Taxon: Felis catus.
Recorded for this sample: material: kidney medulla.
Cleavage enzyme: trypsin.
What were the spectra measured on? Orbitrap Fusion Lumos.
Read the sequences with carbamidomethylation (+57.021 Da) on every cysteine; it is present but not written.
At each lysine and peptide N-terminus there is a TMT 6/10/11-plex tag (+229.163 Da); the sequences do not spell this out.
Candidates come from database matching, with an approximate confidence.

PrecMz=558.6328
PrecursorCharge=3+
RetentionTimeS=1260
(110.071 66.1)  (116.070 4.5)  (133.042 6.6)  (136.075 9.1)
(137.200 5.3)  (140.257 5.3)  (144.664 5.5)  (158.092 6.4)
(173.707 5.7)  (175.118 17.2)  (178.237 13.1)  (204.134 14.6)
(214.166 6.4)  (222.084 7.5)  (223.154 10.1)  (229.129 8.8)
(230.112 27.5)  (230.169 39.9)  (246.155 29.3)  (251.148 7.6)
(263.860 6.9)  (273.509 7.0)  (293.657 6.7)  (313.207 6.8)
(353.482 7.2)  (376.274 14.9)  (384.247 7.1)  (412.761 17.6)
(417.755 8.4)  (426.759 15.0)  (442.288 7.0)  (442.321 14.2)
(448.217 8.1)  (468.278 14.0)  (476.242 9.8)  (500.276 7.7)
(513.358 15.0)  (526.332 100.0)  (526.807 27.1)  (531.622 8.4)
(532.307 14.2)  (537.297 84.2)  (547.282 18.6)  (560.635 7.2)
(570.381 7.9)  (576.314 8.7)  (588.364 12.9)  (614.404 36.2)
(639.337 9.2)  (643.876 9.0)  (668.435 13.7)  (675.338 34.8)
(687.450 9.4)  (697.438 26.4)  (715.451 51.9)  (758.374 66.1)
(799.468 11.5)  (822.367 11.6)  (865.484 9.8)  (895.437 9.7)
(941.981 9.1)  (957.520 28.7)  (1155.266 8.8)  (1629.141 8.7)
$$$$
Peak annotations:
m/z 175.118: y1+ +R
m/z 246.155: y2+ +A
m/z 476.242: y4+ +TE
m/z 547.282: y5+ +A
m/z 675.338: y6+ +Q
m/z 822.367: y7+ +M(ox)
m/z 442.321: b2+ +VL
m/z 513.358: b3+ +A
m/z 614.404: b4+ +T
m/z 715.451: b5+ +T
m/z 426.759: b6++ +H
m/z 500.276: b7++ +M(ox)
m/z 158.092: y1-NH3+
m/z 229.129: y2-NH3+
m/z 230.112: y4-NH3++
m/z 758.374: y7-CH4SO+
m/z 895.437: y8-CH4SO+
m/z 697.438: b5-H2O+
m/z 417.755: b6-H2O++
m/z 537.297: precursor-CH4SO+++
m/z 110.071: imm. H
m/z 230.169: intact tag
Match: VLATTHM(ox)QATEAR
P(correct): 99%
Modifications: oxidation on M7
Elemental formula: C67[13C]4H121N20[15N]O23S
Monoisotopic mass: 1672.8769 Da
Precursor mass error: -0.2 ppm
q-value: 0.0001
From protein: Aminopeptidase N (ANPEP, P79171)
Location: 205-217
Precursor neutral mass: 1672.877 Da
Residues whose order the peaks leave open: V1-L2, T10-E11